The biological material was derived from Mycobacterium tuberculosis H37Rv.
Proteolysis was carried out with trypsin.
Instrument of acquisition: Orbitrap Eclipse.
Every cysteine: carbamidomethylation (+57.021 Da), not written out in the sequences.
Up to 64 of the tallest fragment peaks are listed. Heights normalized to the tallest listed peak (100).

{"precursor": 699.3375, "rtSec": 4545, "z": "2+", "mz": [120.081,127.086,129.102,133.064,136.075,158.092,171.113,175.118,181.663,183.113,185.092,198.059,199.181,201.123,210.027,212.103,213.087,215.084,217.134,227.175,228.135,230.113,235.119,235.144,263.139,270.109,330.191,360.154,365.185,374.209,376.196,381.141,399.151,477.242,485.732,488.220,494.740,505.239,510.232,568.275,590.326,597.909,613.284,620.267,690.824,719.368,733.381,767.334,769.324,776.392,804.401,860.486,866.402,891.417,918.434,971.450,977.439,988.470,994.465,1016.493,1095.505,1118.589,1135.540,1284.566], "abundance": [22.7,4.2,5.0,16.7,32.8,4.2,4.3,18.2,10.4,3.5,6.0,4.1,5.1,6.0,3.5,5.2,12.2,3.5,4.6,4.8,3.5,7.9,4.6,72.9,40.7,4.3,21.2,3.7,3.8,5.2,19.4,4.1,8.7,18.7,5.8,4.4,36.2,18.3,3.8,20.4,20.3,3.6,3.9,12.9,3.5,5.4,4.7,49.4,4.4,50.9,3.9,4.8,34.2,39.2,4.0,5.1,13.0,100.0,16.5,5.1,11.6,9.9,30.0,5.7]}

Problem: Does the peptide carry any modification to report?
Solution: No, there is none to report.

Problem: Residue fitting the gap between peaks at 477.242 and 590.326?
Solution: The gap comes to 113.084. The residue that fits is leucine or isoleucine (L/I), residue mass 113.084.

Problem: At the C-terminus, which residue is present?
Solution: Arginine, R.

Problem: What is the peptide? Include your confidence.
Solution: YVFPDGELTGSGR - secure, 99%

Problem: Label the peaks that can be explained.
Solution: F immonium = 120.081, Y immonium = 136.075, y1-NH3 = 158.092, y1 = 175.118, int(PD-CO) = 185.092, int(PD) = 213.087, a2 = 235.144, b2 = 263.139, int(PDG) = 270.109, int(FPD) = 360.154, y4 = 376.196, int(PDGE) = 399.151, y5 = 477.242, y10-H2O++ = 485.732, y10++ = 494.740, y11++ = 568.275, y6 = 590.326, int(PDGELT) = 613.284, precursor-NH3++ = 690.824, y7 = 719.368, y8 = 776.392, y9 = 891.417, y10-NH3 = 971.450, y10 = 988.470, y11 = 1135.540
Likely co-fragmented peptide: LGMTQVFDESNR [z=2] - b2 = 171.113, y4 = 505.239, y5 = 620.267, y6 = 767.334, y7 = 866.402, y8 = 994.465, y9 = 1095.505